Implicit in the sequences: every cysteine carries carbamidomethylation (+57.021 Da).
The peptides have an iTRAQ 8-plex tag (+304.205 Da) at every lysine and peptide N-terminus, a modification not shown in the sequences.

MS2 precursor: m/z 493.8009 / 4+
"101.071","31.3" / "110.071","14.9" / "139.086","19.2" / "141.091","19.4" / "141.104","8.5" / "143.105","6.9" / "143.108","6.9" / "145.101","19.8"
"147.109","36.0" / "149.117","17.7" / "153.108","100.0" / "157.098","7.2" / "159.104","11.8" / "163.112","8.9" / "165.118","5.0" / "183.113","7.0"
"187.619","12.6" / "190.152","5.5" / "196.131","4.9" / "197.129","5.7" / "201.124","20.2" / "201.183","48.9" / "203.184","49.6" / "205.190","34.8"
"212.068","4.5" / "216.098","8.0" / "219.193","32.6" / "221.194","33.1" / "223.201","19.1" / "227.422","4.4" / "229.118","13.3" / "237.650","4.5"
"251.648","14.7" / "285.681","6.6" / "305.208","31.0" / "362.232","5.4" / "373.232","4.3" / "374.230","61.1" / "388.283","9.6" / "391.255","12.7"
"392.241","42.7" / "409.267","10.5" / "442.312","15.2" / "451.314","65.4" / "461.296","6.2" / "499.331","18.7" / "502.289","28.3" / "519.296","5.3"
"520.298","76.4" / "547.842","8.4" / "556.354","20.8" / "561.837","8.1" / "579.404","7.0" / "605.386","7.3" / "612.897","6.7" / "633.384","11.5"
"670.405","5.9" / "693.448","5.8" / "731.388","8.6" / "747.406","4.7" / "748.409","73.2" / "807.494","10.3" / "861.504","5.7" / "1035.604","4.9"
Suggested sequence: SQLDINNKK - high, 99%
Error: -6.9 ppm; Intensity explained: 37%; Bond coverage: 8 of 8; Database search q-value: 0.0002
Fragment assignments: 101.071 [Q immonium], 305.208 [tag ion], 392.241 [b1+], 442.312 [y2++], 451.314 [y1+], 499.331 [y3++], 502.289 [b2-H2O+], 520.298 [b2+], 547.842 [y4-NH3++], 556.354 [y4++], 605.386 [a3+], 612.897 [y5++], 633.384 [b3+], 670.405 [y6++], 731.388 [b4-NH3+], 748.409 [b4+], 861.504 [b5+]

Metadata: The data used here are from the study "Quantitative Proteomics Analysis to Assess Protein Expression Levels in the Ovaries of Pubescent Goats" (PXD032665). Sampled organism(s): Capra hircus. The enzyme used for digestion was trypsin. MS used: Q Exactive HF.